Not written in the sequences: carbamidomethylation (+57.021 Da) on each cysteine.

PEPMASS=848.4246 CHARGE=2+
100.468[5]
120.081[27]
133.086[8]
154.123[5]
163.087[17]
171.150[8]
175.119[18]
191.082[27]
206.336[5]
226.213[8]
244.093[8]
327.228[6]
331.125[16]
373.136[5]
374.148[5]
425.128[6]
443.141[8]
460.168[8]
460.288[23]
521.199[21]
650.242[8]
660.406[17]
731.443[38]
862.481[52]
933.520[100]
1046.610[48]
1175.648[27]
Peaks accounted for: 175.119 is y1; 460.288 is y4; 660.406 is y6; 731.443 is y7; 862.481 is y8; 933.520 is y9; 1046.610 is y10; 1175.648 is y11; 191.082 is b1; 521.199 is b4; 650.242 is b5; 374.148 is b3-H2O; 163.087 is a1; 244.093 is internal NE; 331.125 is internal SNE; 373.136 is internal NEE; 460.168 is internal SNEE; 120.081 is immonium F
Top hit: [Carbamyl]-FSNEEIAMATVTALR
Estimated confidence: 90%
Modifications: carbamylation on the N-terminus
Formula: C72H118N20O25S
Calculated mass: 1694.8298 Da
Error: +2.9 ppm
Bonds covered: 9 of 14
Order not fixed by the main ion series: S2-E4, T10-V11, T12-L14

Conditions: Sample from Mus musculus. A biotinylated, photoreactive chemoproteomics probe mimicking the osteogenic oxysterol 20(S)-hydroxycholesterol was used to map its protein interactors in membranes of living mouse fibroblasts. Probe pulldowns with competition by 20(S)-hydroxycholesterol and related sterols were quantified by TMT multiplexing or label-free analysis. Experimental condition: strain: NIH3T3; material: cell lysate; extract: biotinylated 20(S)-hydroxycholesterol probe pulldown. Proteins were proteolysed with trypsin. The method of fragmentation was HCD.